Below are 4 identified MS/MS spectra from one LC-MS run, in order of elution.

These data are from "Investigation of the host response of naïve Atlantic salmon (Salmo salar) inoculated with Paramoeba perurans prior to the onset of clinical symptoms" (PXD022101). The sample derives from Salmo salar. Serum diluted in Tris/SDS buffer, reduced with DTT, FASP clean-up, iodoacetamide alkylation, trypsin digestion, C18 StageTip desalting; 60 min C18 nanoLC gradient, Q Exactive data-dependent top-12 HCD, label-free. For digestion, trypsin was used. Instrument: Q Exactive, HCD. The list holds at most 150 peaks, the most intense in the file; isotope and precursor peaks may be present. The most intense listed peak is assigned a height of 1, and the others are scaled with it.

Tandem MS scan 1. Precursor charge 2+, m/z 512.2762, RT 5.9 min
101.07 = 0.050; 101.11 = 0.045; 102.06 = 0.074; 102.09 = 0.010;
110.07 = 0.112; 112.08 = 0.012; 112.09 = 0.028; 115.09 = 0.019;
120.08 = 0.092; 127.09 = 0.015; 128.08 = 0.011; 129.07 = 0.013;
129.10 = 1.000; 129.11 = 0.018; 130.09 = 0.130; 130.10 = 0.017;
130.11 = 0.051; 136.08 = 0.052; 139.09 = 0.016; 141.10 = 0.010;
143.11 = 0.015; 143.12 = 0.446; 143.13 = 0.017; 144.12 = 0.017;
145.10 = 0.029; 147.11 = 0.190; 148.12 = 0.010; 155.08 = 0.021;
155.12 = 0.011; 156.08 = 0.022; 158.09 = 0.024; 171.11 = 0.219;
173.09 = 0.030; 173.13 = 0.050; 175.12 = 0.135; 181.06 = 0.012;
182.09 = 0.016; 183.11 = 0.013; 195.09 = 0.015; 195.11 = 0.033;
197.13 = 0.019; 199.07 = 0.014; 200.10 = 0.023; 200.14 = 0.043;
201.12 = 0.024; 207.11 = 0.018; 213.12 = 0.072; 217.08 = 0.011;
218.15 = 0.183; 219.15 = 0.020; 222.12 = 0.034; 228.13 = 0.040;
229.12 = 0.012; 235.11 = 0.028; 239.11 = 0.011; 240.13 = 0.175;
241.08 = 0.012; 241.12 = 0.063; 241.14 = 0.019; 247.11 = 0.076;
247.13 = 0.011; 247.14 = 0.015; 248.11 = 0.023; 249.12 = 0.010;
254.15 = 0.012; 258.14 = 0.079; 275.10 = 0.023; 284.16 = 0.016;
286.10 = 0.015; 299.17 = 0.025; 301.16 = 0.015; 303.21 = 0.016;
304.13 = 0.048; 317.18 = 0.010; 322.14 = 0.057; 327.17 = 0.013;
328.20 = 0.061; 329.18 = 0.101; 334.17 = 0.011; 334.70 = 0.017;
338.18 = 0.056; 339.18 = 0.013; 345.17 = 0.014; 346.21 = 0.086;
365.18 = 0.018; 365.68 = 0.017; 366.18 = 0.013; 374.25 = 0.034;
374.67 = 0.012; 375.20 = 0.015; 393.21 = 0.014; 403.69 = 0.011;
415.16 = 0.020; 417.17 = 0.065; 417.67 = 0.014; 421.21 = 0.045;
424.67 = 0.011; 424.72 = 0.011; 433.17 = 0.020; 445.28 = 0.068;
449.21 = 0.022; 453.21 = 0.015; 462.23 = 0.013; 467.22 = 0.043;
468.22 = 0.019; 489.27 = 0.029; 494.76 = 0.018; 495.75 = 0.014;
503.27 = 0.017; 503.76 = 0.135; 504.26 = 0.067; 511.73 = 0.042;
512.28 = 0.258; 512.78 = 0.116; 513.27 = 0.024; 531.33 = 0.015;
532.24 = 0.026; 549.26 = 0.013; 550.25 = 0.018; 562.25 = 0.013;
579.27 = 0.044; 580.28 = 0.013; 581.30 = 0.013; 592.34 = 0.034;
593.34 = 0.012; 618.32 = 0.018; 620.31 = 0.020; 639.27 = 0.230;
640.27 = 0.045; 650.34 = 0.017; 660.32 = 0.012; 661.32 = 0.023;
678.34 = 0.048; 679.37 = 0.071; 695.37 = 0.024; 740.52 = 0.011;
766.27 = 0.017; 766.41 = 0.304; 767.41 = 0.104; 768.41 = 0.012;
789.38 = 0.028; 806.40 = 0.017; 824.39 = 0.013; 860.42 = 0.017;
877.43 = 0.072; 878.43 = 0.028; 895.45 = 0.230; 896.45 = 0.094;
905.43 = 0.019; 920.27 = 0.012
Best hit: KESSFVQAK
Reliability: 99%
Error: -1.8 ppm; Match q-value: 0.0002; Stretches of unproven order: none
Marked peaks: Imm-Q = 101.07; a1 = 101.11; Imm-E = 102.06; Imm-F = 120.08; y1-H2O = 129.10; y1-NH3 = 130.09; y1 = 147.11; y1 iso1 = 148.12; y2-H2O = 200.14; y2-NH3 = 201.12; y2 = 218.15; y2 iso1 = 219.15; b2-H2O = 240.13; b2-NH3 = 241.12; b2-H2O iso1 = 241.14; b2 = 258.14; VQA internal = 299.17; SSF-H2O internal = 304.13; a3 = 317.18; SSF internal = 322.14; b3-H2O = 327.17; y3-H2O = 328.20; y3-NH3 = 329.18; SFV internal = 334.17; b3 = 345.17; y3 = 346.21; FVQ internal = 375.20; SSFV internal = 421.21; y4 = 445.28; parent-H2O^2+ = 503.27; parent-NH3^2+ = 503.76; parent-NH3^2+ iso1 = 504.26; parent^2+ = 512.28; parent^2+ iso1 = 512.78; b5-NH3 = 562.25; b5 = 579.27; b5 iso1 = 580.28; y5 = 592.34; y5 iso1 = 593.34; b6-NH3 = 661.32; b6 = 678.34; y6 = 679.37; y7 = 766.41; y7 iso1 = 767.41; y7 iso2 = 768.41; b7-NH3 = 789.38; b7 = 806.40; b8-NH3 = 860.42; b8 = 877.43; b8 iso1 = 878.43; y8 = 895.45; y8 iso1 = 896.45

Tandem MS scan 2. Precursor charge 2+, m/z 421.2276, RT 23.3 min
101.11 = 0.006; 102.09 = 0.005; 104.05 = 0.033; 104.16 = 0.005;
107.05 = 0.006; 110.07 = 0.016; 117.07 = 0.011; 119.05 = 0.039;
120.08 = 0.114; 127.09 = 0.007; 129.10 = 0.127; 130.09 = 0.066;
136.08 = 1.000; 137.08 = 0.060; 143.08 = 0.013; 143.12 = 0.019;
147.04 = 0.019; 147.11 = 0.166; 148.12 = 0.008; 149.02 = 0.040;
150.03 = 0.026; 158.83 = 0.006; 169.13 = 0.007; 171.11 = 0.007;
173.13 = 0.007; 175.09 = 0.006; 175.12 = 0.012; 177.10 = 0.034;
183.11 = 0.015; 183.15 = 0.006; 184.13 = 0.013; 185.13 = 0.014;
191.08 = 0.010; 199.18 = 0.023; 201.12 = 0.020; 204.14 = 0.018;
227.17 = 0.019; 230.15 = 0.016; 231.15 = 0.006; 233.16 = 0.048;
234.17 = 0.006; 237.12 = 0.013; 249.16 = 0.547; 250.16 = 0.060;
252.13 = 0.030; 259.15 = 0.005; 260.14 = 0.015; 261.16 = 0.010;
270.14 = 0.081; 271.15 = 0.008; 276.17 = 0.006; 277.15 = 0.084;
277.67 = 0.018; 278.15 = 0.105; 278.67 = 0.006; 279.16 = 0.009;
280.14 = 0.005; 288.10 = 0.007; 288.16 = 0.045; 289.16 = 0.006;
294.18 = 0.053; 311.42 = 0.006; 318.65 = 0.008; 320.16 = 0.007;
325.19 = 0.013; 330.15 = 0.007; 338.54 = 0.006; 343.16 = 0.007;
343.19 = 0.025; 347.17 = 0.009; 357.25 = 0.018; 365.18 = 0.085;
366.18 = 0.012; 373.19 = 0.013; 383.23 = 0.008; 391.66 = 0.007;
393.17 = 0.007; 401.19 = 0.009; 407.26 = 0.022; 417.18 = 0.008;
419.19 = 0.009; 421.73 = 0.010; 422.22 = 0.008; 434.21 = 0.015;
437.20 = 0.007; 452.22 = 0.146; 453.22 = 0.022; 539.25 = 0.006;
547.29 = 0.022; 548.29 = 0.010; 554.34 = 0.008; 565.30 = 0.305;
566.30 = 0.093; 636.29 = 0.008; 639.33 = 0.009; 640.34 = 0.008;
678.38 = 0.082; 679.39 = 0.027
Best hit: YLLSSMK
Reliability: 99%
Error: -1.0 ppm; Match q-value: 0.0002; Stretches of unproven order: none
Marked peaks: Imm-K = 101.11; Imm-M = 104.05; y1-H2O = 129.10; y1-NH3 = 130.09; Imm-Y = 136.08; Imm-Y iso1 = 137.08; y1 = 147.11; y1 iso1 = 148.12; LS-CO internal = 173.13; LS-H2O internal = 183.11; LL-CO internal = 199.18; LS internal = 201.12; LL internal = 227.17; a2 = 249.16; a2 iso1 = 250.16; b2-H2O = 259.15; y2-H2O = 260.14; LSS-H2O internal = 270.14; LSS-H2O internal iso1 = 271.15; b2 = 277.15; y2 = 278.15; y2 iso1 = 279.16; LSS internal = 288.16; LSS internal iso1 = 289.16; y3-H2O = 347.17; y3 = 365.18; y4-H2O = 434.21; y4 = 452.22; y4 iso1 = 453.22; y5-H2O = 547.29; y5 = 565.30; y5 iso1 = 566.30; y6 = 678.38; y6 iso1 = 679.39

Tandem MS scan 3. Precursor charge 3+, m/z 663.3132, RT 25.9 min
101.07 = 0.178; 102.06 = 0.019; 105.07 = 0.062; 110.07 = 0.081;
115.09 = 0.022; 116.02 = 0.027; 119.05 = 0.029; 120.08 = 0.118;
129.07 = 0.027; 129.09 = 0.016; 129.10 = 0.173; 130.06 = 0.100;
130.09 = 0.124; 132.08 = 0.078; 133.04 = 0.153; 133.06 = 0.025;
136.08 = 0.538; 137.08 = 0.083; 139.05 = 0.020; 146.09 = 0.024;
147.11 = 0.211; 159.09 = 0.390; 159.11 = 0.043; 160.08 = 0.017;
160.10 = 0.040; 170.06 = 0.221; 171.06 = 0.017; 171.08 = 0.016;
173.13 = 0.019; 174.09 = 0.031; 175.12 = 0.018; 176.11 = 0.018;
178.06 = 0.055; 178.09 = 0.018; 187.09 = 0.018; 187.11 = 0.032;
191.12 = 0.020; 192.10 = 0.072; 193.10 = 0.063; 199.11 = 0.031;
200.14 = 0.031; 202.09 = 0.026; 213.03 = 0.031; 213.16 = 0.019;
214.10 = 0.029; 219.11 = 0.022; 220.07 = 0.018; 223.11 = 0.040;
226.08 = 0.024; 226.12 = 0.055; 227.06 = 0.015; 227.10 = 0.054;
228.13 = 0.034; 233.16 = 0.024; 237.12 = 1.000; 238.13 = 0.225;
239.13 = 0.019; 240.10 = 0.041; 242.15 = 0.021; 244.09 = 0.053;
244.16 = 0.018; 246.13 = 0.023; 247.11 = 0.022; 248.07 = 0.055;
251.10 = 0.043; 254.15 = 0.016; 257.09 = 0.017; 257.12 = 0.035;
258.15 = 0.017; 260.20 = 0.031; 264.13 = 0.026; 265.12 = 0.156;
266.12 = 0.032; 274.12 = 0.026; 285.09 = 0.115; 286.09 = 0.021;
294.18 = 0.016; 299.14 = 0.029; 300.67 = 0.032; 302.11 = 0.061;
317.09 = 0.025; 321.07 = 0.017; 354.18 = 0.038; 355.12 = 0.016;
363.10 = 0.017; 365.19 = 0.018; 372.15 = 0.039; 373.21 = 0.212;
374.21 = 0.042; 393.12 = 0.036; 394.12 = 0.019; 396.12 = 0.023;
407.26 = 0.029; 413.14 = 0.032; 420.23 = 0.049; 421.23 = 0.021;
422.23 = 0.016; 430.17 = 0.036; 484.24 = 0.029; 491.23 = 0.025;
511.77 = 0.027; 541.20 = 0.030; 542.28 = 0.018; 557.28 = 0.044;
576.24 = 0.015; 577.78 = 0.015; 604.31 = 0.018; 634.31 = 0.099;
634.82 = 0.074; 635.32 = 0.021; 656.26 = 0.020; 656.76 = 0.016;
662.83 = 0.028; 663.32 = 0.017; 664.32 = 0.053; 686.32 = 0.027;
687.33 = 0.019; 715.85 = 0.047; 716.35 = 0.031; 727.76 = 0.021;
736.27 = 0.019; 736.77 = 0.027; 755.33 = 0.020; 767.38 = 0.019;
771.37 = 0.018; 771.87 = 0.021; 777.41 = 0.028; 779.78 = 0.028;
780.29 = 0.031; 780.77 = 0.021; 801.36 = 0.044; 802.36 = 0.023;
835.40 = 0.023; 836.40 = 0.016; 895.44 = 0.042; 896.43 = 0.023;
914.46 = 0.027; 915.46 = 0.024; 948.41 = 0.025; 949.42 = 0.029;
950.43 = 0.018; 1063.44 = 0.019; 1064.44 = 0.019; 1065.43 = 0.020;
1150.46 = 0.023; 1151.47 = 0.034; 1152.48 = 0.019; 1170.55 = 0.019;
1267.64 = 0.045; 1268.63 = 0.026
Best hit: WDQQYPQQHIYQPEK
Reliability: 99%
Error: -2.3 ppm; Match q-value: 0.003; Stretches of unproven order: W1-D2, P6-Q8, I10-Q12, P13-E14
Marked peaks: Imm-Q = 101.07; Imm-E = 102.06; Imm-H = 110.07; y1-H2O = 129.10; y1-NH3 = 130.09; Imm-Y = 136.08; Imm-Y iso1 = 137.08; y1 = 147.11; Imm-W = 159.09; Imm-W iso1 = 160.10; y3^2+ = 187.11; y2-H2O = 258.15; a2 = 274.12; b2 = 302.11; PQQ internal = 354.18; DQQ internal = 372.15; y3 = 373.21; y3 iso1 = 374.21; b3-NH3 = 413.14; b3 = 430.17; y4-NH3 = 484.24; PQQH internal = 491.23; b4-NH3 = 541.20; y11^2+ = 715.85; y11^2+ iso1 = 716.35; PQQHIY internal = 767.38; y12-NH3^2+ = 771.37; y12-NH3^2+ iso1 = 771.87; y6 = 777.41; y13-NH3^2+ = 835.40; y7 = 914.46; y7 iso1 = 915.46; y10 = 1267.64

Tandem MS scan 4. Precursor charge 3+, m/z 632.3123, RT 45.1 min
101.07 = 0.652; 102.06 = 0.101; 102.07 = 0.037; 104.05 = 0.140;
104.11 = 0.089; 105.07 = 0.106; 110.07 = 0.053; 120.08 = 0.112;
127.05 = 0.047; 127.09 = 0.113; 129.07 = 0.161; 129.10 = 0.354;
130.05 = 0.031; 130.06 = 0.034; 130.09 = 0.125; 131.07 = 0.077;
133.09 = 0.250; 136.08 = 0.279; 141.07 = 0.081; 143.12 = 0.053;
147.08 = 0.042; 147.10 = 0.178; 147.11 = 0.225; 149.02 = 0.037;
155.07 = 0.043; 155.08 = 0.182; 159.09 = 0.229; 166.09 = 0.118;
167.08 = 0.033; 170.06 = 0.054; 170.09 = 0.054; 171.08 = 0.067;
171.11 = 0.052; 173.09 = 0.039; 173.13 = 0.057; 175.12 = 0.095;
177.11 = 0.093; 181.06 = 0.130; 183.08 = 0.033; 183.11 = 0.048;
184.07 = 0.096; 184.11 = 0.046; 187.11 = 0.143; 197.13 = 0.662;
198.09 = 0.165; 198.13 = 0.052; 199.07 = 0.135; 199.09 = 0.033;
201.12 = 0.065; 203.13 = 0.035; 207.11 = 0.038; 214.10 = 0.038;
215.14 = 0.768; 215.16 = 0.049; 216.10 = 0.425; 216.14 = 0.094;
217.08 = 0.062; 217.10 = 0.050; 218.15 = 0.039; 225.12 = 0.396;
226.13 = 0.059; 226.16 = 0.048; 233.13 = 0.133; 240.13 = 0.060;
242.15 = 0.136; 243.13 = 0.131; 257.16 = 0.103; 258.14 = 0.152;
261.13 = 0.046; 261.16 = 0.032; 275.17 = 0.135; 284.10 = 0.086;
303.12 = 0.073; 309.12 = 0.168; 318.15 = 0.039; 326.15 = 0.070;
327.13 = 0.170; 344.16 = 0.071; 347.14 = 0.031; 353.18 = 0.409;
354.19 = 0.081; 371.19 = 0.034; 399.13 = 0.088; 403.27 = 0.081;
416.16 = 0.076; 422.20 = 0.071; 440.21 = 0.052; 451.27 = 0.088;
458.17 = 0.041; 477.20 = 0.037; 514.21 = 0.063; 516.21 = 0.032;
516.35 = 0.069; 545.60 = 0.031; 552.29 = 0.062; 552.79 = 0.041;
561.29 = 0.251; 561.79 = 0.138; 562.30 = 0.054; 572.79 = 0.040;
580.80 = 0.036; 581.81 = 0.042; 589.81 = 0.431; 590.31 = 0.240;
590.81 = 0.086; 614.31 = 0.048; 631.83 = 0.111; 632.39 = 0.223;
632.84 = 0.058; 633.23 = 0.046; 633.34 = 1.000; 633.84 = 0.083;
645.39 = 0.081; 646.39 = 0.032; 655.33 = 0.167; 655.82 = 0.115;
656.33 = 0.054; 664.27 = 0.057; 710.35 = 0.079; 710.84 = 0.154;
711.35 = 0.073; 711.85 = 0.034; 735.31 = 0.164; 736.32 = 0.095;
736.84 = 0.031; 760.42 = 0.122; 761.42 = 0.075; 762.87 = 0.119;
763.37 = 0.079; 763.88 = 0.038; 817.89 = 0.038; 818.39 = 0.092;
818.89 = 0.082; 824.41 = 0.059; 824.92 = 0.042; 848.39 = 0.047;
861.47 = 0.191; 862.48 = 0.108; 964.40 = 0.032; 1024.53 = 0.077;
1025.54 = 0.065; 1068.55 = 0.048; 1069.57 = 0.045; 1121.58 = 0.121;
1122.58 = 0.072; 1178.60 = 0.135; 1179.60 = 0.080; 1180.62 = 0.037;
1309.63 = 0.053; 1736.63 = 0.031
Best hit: ELQSQMGPYTDELKQK
Reliability: 99%
Error: +0.4 ppm; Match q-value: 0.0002; Stretches of unproven order: E1-L2, S4-Q5
Marked peaks: Imm-Q = 101.07; a1 = 102.06; Imm-Q iso1 = 102.07; Imm-M = 104.05; GP-CO internal = 127.09; y1-H2O = 129.10; y1-NH3 = 130.09; Imm-Y = 136.08; y1 = 147.11; GP internal = 155.08; QS-H2O internal = 198.09; TD-H2O internal = 199.07; QS-H2O internal iso1 = 199.09; a2 = 215.14; QS internal = 216.10; a2 iso1 = 216.14; TD internal = 217.08; QS internal iso1 = 217.10; b2-H2O = 225.12; b2-H2O iso1 = 226.13; LQ internal = 242.15; b2 = 243.13; y2-H2O = 257.16; y2-NH3 = 258.14; y2 = 275.17; GPY internal = 318.15; QSQ-H2O internal = 326.15; QSQ internal = 344.16; SQM internal = 347.14; b3-H2O = 353.18; b3-H2O iso1 = 354.19; b3 = 371.19; y3 = 403.27; b4-H2O = 440.21; PYTD internal = 477.20; y4 = 516.35; y9-H2O^2+ = 552.29; y9-H2O^2+ iso1 = 552.79; y9^2+ = 561.29; y9^2+ iso1 = 561.79; y10-H2O^2+ = 580.80; y10^2+ = 589.81; y10^2+ iso1 = 590.31; y10^2+ iso2 = 590.81; y5 = 645.39; y5 iso1 = 646.39; y11^2+ = 655.33; y12-H2O^2+ = 710.35; y12-NH3^2+ = 710.84; y12-NH3^2+ iso1 = 711.35; y12-NH3^2+ iso2 = 711.85; y6 = 760.42; y6 iso1 = 761.42; y13^2+ = 762.87; y13^2+ iso1 = 763.37; y13^2+ iso2 = 763.88; y14-H2O^2+ = 817.89; y14-NH3^2+ = 818.39; y14-NH3^2+ iso1 = 818.89; y7 = 861.47; y7 iso1 = 862.48; y8 = 1024.53; y8 iso1 = 1025.54; y9 = 1121.58; y9 iso1 = 1122.58; y10 = 1178.60; y10 iso1 = 1179.60; y11 = 1309.63